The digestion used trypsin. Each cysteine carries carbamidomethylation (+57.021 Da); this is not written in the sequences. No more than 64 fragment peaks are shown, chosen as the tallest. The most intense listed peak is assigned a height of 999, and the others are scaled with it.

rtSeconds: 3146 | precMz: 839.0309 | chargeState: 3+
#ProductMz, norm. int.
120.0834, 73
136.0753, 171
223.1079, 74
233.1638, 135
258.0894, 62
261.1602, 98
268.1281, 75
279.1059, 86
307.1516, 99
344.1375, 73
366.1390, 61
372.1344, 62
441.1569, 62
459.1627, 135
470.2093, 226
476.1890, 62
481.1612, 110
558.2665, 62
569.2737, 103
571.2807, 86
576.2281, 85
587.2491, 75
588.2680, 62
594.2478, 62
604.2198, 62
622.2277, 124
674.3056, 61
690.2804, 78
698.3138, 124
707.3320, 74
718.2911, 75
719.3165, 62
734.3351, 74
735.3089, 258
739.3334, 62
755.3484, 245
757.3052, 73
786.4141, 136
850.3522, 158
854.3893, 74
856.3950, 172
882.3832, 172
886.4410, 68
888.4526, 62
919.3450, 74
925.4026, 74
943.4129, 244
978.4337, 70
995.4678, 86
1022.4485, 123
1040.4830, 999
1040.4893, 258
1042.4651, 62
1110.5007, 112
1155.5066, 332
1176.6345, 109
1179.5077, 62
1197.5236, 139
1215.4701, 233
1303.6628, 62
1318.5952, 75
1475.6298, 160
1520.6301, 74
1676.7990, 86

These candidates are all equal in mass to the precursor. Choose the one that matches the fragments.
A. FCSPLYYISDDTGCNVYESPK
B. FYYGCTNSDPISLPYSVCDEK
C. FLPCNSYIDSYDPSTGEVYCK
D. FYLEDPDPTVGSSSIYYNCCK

FLPCNSYIDSYDPSTGEVYCK, candidate C.

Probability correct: 99%
Peak labels:
| m/z | ion |
|---|---|
| 120.0834 | imm F |
| 136.0753 | imm Y |
| 233.1638 | a(2) |
| 258.0894 | int PC |
| 261.1602 | b(2) |
| 372.1344 | int PCN |
| 470.2093 | y(3) |
| 481.1612 | int DSYD |
| 569.2737 | y(4) |
| 622.2277 | int PCNSY |
| 698.3138 | y(5) |
| 719.3165 | b(6) |
| 755.3484 | y(6) |
| 854.3893 | a(7) |
| 856.3950 | y(7) |
| 882.3832 | b(7) |
| 925.4026 | y(8)-18 |
| 943.4129 | y(8) |
| 978.4337 | b(8)-17 |
| 995.4678 | b(8) |
| 1022.4485 | y(9)-18 |
| 1040.4830 | y(9) |
| 1110.5007 | b(9) |
| 1155.5066 | y(10) |
| 1179.5077 | b(10)-18 |
| 1197.5236 | b(10) |
| 1475.6298 | b(12) |
| 1520.6301 | y(13) |